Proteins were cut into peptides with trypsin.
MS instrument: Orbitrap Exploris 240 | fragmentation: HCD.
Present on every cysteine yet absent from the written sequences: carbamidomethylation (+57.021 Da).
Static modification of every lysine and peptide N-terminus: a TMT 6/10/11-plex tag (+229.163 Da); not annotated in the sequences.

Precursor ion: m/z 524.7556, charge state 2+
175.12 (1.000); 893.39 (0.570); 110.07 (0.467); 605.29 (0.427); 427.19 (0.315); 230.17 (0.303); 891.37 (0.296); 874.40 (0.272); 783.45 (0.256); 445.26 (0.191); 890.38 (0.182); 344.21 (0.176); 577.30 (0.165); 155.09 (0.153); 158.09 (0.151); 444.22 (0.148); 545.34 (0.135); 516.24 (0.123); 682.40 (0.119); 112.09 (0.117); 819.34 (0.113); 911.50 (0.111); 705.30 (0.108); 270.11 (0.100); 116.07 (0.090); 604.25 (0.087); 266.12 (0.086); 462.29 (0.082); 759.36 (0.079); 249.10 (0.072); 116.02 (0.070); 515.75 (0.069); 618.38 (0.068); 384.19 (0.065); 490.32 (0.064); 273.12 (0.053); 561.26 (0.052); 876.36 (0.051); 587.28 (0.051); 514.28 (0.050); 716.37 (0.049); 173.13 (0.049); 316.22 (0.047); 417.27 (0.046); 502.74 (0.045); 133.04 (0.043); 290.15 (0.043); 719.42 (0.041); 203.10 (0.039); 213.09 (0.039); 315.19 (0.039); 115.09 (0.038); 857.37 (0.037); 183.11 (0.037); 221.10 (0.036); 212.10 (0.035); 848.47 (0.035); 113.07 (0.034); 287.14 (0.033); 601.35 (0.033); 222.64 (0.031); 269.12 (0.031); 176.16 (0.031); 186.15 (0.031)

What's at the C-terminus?
That is arginine (R).

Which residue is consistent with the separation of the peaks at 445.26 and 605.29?
They sit 160.03 apart, and that matches cysteine (C) with carbamidomethylation (residue mass 160.03).

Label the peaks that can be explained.
immonium R-NH3 112.09 | immonium C(cam) 133.04 | y1-NH3 158.09 | y1 175.12 | intact tag 230.17 | int(PGD) 270.11 | y2-NH3 273.12 | y2 290.15 | a1 316.22 | b1 344.21 | a2 417.27 | y4-NH3 427.19 | y4 444.22 | b2 445.26 | parent-H2O^2 515.75 | parent-NH3^2 516.24 | a3 577.30 | b3-H2O 587.28 | y5 604.25 | b3 605.29 | y6 705.30 | b5 759.36 | b6-NH3 857.37 | b6 874.40

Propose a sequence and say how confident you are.
- NTCPGDR - 98%

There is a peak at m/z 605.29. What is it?
Peak m/z 605.29 -> b3: the first 3 residues (NTC), charge 1+.

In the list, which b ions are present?
b1, b2, b3, b5 and b6.

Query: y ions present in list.
y1, y2, y4, y5 and y6.